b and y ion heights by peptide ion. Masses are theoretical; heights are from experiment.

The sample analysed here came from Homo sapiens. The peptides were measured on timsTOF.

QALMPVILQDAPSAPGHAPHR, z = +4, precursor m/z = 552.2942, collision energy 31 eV
309.167 / 100.0 = y_5^2,
549.284 / 84.9 = y_11^2,
866.517 / 75.3 = b_8,
513.765 / 74.0 = y_10^2,
674.348 / 60.3 = y_6,
386.204 / 57.5 = y_7^2,
727.368 / 57.5 = y_14^2,
541.280 / 56.2 = b_5,
753.433 / 52.7 = b_7,
409.231 / 52.1 = y_3,
480.268 / 52.1 = y_4,
640.349 / 51.4 = b_6,
670.826 / 43.1 = y_13^2,
444.228 / 38.4 = b_4,
929.470 / 35.6 = y_9,
771.401 / 32.9 = y_7,
1212.587 / 32.2 = y_12,
617.327 / 31.5 = y_5,
313.187 / 28.8 = b_3,
606.797 / 28.1 = y_12^2,
312.178 / 27.4 = y_2,
1026.523 / 26.0 = y_10,
842.438 / 21.2 = y_8

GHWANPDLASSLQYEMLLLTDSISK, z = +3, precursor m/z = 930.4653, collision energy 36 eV
689.331 / 100.0 = b_13^2,
481.728 / 88.3 = b_9^2,
495.298 / 60.1 = y_9^2,
962.448 / 60.1 = b_9,
763.420 / 59.0 = y_7,
549.288 / 55.3 = y_5,
568.760 / 55.3 = b_11^2,
957.446 / 53.2 = b_17^2,
1013.988 / 52.6 = b_18^2,
770.863 / 48.9 = b_14^2,
706.871 / 48.4 = y_12^2,
1112.574 / 47.9 = y_20^2,
1322.142 / 43.6 = b_24^2,
989.588 / 43.1 = y_9,
835.384 / 41.0 = b_15^2,
566.247 / 38.8 = b_5,
1064.048 / 38.8 = y_19^2,
434.261 / 37.8 = y_4,
347.229 / 35.6 = y_3,
1049.480 / 35.6 = b_10,
650.336 / 35.1 = y_6,
1278.626 / 34.6 = b_23^2,
1121.054 / 33.0 = b_20^2,
1249.671 / 29.8 = y_11,
900.904 / 29.2 = b_16^2,
876.504 / 25.0 = y_8,
1136.512 / 24.5 = b_11,
1178.568 / 24.5 = b_21^2,
1249.596 / 23.4 = b_12,
1540.718 / 23.4 = b_14,
1070.530 / 22.3 = b_19^2,
1412.734 / 19.7 = y_12,
1120.628 / 16.5 = y_10,
1540.793 / 14.4 = y_13

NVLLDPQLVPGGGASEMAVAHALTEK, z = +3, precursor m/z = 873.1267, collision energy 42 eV
813.401 / 100.0 = y_17^2,
1032.033 / 98.7 = y_21^2,
327.203 / 79.7 = b_3,
555.314 / 39.7 = b_5,
1089.547 / 26.3 = y_22^2,
862.935 / 23.7 = y_18^2,
440.287 / 23.3 = b_4,
992.578 / 20.2 = b_9,
1146.089 / 15.4 = y_23^2,
919.477 / 14.5 = y_19^2,
893.509 / 14.2 = b_8,
868.489 / 13.9 = y_8,
214.119 / 13.3 = b_2,
1625.795 / 12.0 = y_17,
769.420 / 11.5 = y_7,
698.383 / 10.6 = y_6,
561.324 / 9.6 = y_5,
780.425 / 8.2 = b_7,
1202.631 / 8.0 = y_24^2,
939.526 / 6.5 = y_9,
490.287 / 5.9 = y_4,
470.267 / 5.7 = y_9^2,
434.748 / 5.2 = y_8^2,
377.203 / 5.0 = y_3,
707.853 / 4.5 = y_14^2,
1070.566 / 4.5 = y_10,
983.507 / 3.9 = y_20^2,
276.155 / 3.4 = y_2,
652.366 / 3.3 = b_6,
1286.641 / 3.0 = y_12,
643.824 / 2.9 = y_12^2,
679.343 / 2.9 = y_13^2,
385.214 / 2.2 = y_7^2,
1528.742 / 2.1 = y_16,
736.364 / 1.9 = y_15^2,
764.875 / 1.8 = y_16^2,
1121.089 / 1.8 = b_23^2,
600.308 / 1.7 = y_11^2,
1252.165 / 1.6 = y_25^2,
1414.699 / 1.6 = y_14,
535.787 / 1.4 = y_10^2,
1357.678 / 1.4 = y_13,
1418.764 / 1.4 = b_15,
1199.609 / 1.2 = y_11,
1236.134 / 1.0 = b_25^2,
1203.673 / 1.0 = b_12,
1331.732 / 1.0 = b_14,
1260.695 / 0.9 = b_13,
1547.806 / 0.8 = b_16,
349.695 / 0.7 = y_6^2,
1471.721 / 0.7 = y_15

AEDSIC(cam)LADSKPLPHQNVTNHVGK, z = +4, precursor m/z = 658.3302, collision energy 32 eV
615.821 / 100.0 = y_11^2,
978.026 / 80.9 = y_18^2,
440.262 / 74.0 = y_4,
720.889 / 65.3 = y_13^2,
868.464 / 61.9 = y_8,
316.114 / 57.2 = b_3,
1058.042 / 56.6 = y_19^2,
784.936 / 56.1 = y_14^2,
885.966 / 53.8 = y_16^2,
672.363 / 48.6 = y_12^2,
828.452 / 46.8 = y_15^2,
303.203 / 39.9 = y_3,
754.421 / 33.5 = y_7,
921.484 / 31.8 = y_17^2,
655.352 / 31.2 = y_6,
676.261 / 30.1 = b_6,
789.345 / 29.5 = b_7,
996.522 / 26.0 = y_9,
1133.581 / 24.3 = y_10,
1230.634 / 16.8 = y_11

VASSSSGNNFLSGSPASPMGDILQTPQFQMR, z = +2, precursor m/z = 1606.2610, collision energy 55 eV
1392.639 / 100.0 = b_15,
1064.501 / 91.3 = b_11,
434.218 / 90.2 = y_3,
1148.588 / 76.1 = y_9,
581.286 / 52.2 = y_4,
806.398 / 48.9 = y_6,
1151.533 / 47.8 = b_12,
1295.586 / 45.7 = b_14,
1035.504 / 38.0 = y_8,
1376.699 / 35.9 = y_11

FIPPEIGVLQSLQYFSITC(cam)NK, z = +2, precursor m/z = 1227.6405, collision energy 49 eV
697.392 / 100.0 = b_6,
635.318 / 95.6 = y_5,
1094.625 / 70.6 = b_10,
1181.656 / 61.8 = b_11,
722.350 / 51.5 = y_6,
853.482 / 50.0 = b_8,
1294.741 / 48.5 = b_12